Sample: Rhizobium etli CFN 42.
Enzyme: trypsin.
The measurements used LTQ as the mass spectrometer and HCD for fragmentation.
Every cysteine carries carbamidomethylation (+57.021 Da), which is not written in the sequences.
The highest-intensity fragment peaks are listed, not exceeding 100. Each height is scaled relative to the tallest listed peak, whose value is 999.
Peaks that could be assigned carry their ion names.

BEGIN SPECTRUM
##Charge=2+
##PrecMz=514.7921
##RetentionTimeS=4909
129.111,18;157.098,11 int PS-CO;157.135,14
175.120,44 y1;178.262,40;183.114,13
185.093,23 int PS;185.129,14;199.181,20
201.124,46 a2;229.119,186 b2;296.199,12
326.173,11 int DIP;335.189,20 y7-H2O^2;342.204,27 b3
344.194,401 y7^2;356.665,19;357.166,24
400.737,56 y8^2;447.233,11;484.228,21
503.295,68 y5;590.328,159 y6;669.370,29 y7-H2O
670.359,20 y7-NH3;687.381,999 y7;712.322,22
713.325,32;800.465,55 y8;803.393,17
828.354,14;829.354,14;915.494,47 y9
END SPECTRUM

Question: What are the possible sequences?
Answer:
* LDIPSGTAVR (confidence 0.99)

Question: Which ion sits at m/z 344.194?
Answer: Assignment for m/z 344.194: y7^2, i.e. the last 7 residues (PSGTAVR), charge 2+.